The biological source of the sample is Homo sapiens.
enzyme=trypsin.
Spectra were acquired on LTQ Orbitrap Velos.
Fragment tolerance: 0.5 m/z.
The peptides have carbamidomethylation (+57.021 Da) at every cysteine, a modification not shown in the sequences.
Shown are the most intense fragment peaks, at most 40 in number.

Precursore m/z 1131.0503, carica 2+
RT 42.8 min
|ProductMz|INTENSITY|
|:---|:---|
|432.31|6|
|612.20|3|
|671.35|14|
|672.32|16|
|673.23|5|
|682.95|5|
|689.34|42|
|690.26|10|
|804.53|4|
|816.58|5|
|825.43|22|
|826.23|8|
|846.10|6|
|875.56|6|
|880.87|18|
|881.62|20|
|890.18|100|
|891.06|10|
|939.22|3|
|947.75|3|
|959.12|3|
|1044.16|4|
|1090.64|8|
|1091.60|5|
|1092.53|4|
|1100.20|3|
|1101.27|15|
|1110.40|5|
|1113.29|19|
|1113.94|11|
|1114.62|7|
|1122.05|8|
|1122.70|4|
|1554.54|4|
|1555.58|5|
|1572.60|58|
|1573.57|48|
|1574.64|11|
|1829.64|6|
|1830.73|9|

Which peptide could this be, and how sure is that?
[Gln->pyro-Glu]-QQQDEAYLASLRADQEKER (confidence 0.99)

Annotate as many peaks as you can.
y3 at 432.31 | y5 at 689.34 | y14²⁺ at 825.43 | y15²⁺ at 890.18 | b5 at 612.20 | b6 at 682.95 | b7 at 846.10 | b8 at 959.12 | b14 at 1572.60 | b16 at 1829.64 | y5-H2O at 671.35 | y5-NH3 at 672.32 | y15-H2O²⁺ at 880.87 | b10-NH3 at 1100.20 | b14-H2O at 1554.54 | b14-NH3 at 1555.58 | precursor-H2O²⁺ at 1122.05 | y5-NH3 13C at 673.23 | y5 13C at 690.26 | b14 13C at 1573.57 | b16 13C at 1830.73

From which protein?
FAS-associated factor 2 (FAF2, Q96CS3), residues 291 to 309.